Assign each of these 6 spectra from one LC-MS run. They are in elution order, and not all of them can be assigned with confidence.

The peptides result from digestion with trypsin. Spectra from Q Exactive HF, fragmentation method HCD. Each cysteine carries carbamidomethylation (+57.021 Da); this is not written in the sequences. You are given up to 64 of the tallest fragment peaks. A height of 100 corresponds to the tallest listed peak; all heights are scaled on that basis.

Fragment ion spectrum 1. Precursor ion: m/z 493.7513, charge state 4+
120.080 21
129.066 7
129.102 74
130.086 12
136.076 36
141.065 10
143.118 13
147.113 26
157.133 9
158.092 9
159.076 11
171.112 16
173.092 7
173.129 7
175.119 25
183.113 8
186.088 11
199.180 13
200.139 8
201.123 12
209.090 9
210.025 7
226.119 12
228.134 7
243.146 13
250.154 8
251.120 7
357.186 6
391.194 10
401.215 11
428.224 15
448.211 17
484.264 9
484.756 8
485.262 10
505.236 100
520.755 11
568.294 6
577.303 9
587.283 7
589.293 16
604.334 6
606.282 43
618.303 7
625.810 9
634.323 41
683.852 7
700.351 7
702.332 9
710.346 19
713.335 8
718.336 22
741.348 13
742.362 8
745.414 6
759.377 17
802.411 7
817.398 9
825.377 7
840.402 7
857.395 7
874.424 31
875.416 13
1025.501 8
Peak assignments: none made
Proposed sequence: none found

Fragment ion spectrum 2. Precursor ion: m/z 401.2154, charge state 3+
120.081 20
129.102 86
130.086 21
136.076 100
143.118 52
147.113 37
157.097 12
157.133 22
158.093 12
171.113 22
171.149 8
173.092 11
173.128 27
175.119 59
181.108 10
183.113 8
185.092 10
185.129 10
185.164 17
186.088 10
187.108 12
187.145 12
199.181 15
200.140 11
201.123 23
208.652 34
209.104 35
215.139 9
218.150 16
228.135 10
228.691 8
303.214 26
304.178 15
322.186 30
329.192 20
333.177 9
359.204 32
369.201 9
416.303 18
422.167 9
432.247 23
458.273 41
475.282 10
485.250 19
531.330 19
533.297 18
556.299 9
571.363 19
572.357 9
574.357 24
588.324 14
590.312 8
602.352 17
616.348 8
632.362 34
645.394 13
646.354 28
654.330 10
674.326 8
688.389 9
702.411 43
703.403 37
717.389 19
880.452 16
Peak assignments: 175.12 = y(1) +R | 303.21 = y(2) +K | 416.30 = y(3) +L | 208.65 = y(3)^2 | 531.33 = y(4) +D | 646.35 = y(5) +D | 717.39 = y(6) +A | 359.20 = y(6)^2 | 880.45 = y(7) +Y | 209.10 = b(2) +HA | 322.19 = b(3) +I | 485.25 = b(4) +Y | 158.09 = y(1)-17 | 200.14 = y(3)-17^2 | 304.18 = b(3)-18 | 181.11 = a(2) | 136.08 = immonium Y
Proposed sequence: HAIYADDLKR 99%
Theoretical neutral mass: 1200.6251 Da
Precursor error: -0.6 ppm
From protein: Protein S100 (S100A8, C3S7K5)
Residues: 27-36

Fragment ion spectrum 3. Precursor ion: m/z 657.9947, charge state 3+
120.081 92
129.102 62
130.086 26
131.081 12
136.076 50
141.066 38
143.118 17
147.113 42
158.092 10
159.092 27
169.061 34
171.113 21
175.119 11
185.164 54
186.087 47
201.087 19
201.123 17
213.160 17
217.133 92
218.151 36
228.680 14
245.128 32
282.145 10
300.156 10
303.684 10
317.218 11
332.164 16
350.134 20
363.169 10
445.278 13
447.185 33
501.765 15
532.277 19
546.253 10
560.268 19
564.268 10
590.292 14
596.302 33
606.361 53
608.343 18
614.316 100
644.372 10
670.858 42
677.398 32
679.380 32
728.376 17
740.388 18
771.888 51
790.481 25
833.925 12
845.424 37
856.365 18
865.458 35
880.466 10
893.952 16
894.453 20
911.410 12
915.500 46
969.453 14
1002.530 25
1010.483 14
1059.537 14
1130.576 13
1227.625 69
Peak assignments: 147.11 = y(1) +K | 911.41 = y(8) | 915.50 = b(9) | 1002.53 = b(10) +S | 501.77 = b(10)^2 | 1059.54 = b(11) +G | 129.10 = y(1)-18 | 130.09 = y(1)-17 | 564.27 = y(5)-18 | 136.08 = immonium Y
Proposed sequence: VM[+15.9949]KLIDGAASGNNTNYGTK selected as M+2 45%

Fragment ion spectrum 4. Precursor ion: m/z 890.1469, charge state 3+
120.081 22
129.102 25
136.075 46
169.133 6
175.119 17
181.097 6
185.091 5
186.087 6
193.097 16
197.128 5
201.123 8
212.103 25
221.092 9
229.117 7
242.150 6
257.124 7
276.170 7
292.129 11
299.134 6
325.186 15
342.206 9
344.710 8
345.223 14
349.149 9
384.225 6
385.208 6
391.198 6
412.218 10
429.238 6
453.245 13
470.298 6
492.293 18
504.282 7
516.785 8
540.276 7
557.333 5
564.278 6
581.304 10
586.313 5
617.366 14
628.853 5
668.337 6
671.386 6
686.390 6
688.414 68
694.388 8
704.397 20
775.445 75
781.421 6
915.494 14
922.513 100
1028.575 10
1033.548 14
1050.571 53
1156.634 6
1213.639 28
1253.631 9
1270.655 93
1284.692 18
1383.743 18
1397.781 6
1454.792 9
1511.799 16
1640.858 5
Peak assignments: 175.12 = y(1) +R | 345.22 = y(3) +GL | 492.29 = y(4) +F | 688.41 = y(6) +PV | 344.71 = y(6)^2 | 775.45 = y(7) +S | 922.51 = y(8) +F | 1050.57 = y(9) +Q | 1270.66 = y(11) +GY | 1383.74 = y(12) +I | 1511.80 = y(14) +GA | 276.17 = b(2) +FK | 391.20 = b(3) +D | 504.28 = b(4) +L | 617.37 = b(5) +L | 704.40 = b(6) +S | 915.49 = b(8) +PN | 1028.58 = b(9) +I | 1156.63 = b(10) +Q | 1284.69 = b(12) +GA | 1397.78 = b(13) +I | 1454.79 = b(14) +G | 671.39 = y(6)-17 | 453.25 = y(8)-17^2 | 1033.55 = y(9)-17 | 516.79 = y(9)-18^2 | 1253.63 = y(11)-17 | 686.39 = b(6)-18 | 169.13 = int(PV-28) | 185.09 = int(SP) | 186.09 = int(QG) | 193.10 = int(GY-28) | 197.13 = int(PV) | 201.12 = int(LS) | 212.10 = int(PN) | 221.09 = int(GY) | 229.12 = int(DL) | 242.15 = int(IQ) | 257.12 = int(QGA) | 292.13 = int(YQ) | 299.13 = int(SPN) | 325.19 = int(PNI) | 349.15 = int(GYQ) | 412.22 = int(LSPN) | 470.30 = int(KDLL) | 581.30 = int(PNIQGA) | 120.08 = immonium F | 136.08 = immonium Y
Proposed sequence: FKDLLSPNIQGAIGYQFSPVFGLR selected as M+1 99%
Theoretical neutral mass: 2666.4221 Da

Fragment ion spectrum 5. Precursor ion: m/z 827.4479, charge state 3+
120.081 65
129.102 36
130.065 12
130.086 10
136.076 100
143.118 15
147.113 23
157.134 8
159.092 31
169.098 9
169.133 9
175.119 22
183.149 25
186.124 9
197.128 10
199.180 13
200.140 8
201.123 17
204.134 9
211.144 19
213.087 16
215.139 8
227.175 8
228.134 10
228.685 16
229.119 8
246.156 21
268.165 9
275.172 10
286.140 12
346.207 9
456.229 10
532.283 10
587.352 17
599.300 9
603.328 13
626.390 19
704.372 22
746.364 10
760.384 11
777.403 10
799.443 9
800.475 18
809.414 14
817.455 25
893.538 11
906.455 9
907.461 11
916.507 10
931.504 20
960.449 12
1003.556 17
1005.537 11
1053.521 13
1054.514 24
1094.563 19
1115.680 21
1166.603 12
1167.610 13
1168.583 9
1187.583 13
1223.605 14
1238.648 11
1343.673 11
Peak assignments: 175.12 = y(1) +R | 246.16 = y(2) +A | 587.35 = y(5) +ILD | 800.48 = y(7) +NV | 931.50 = y(8) +M | 1094.56 = y(9) +Y | 1223.61 = y(10) +E | 626.39 = b(6) | 893.54 = b(9) +PLG | 1003.56 = b(18)^2 | 229.12 = y(4)-17^2 | 1167.61 = y(21)-17^2 | 211.14 = b(2)-17 | 268.17 = int(PLG) | 286.14 = int(DVA) | 136.08 = immonium Y
Proposed sequence: KVDVAIPLGLSYEYMNVILDAR selected as M+1 90%
Theoretical neutral mass: 2478.3192 Da

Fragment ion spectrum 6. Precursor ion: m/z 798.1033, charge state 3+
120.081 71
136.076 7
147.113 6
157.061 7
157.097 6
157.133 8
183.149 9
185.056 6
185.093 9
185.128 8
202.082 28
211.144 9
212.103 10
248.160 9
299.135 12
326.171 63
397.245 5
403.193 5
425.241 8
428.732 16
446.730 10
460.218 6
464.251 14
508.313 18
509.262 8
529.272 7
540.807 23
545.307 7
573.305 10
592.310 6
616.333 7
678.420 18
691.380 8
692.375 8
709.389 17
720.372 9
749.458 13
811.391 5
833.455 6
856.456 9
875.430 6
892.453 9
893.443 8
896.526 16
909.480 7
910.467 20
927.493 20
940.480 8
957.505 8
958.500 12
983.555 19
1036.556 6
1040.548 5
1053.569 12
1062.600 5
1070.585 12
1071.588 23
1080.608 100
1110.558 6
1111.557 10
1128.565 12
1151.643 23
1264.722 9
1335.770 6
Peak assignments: 147.11 = y(1) +K | 248.16 = y(2) +T | 508.31 = y(4) +FL | 678.42 = y(6) +GI | 749.46 = y(7) +A | 896.53 = y(8) +F | 983.56 = y(9) +S | 1080.61 = y(10) +P | 540.81 = y(10)^2 | 1151.64 = y(11) +A | 1264.72 = y(12) +I | 1335.77 = y(13) +A | 202.08 = b(2) +SN | 299.14 = b(3) +P | 811.39 = b(8) | 910.47 = b(9) +V | 1128.57 = b(11) +FA | 1062.60 = y(10)-18 | 185.06 = b(2)-17 | 892.45 = b(9)-18 | 893.44 = b(9)-17 | 1110.56 = b(11)-18 | 157.10 = int(SP-28) | 157.13 = int(AI-28) | 183.15 = int(PI-28) | 185.09 = int(SP) | 185.13 = int(AI) | 211.14 = int(PI) | 212.10 = int(NP) | 460.22 = int(PSFAG) | 573.31 = int(PSFAGI) | 120.08 = immonium F
Proposed sequence: SNPNSPITVFAIAPSFAGIFLTK 99%
Theoretical neutral mass: 2391.2838 Da
Precursor error: +1.8 ppm